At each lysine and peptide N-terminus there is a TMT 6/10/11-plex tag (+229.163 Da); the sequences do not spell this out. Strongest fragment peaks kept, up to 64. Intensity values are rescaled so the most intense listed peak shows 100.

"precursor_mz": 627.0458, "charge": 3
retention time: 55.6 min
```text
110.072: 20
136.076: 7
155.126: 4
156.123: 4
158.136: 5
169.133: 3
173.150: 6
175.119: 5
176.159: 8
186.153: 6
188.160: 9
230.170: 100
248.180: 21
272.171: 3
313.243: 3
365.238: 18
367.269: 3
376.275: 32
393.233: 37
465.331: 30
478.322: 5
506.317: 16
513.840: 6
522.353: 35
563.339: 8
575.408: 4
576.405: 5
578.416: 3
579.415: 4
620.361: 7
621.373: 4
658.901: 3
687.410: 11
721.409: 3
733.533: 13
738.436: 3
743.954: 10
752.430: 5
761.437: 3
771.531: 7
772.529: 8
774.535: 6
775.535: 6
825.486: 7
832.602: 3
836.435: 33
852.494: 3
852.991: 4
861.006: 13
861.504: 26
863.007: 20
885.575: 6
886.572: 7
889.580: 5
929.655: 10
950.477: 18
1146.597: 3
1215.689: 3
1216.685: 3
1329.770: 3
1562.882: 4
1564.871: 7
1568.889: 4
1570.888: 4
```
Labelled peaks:
376.275: y1 +K
733.533: y2 +K
367.269: y2 2+
832.602: y3 +V
929.655: y4 +P
465.331: y4 2+
522.353: y5 2+ +N
658.901: y8 2+ +GTD
687.410: y9 2+ +G
743.954: y10 2+ +L
393.233: b1 +Y
506.317: b2 +L
563.339: b3 +G
620.361: b4 +G
721.409: b5 +T
836.435: b6 +D
950.477: b7 +N
1146.597: b9 +PV
752.430: b10 2+ +K
513.840: y5-NH3 2+
365.238: a1
478.322: a2
621.373: p-NH3 3+
136.076: imm(Y)
230.170: cleaved tag
Proposed peptides:
1) YLGGTDNPVKK 0.98
PTMs: only the fixed ones
Formula: C77[13C]12H146N17[15N]3O23
Calculated monoisotopic mass: 1878.1183 Da
Precursor mass error: -1.5 ppm
Intensity explained: 61%
Bonds covered: 10 of 10
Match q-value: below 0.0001
Order not fixed by the main ion series: none

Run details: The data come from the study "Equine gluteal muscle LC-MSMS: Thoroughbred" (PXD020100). Derived from Equus caballus. Sample details: strain: Thoroughbred; material: gluteus medius muscle; mixed groups: 5 RER-susceptible and 5 control horses in one TMT11 multiplex. The digestion used trypsin. Measurements were performed with Q Exactive HF as the instrument.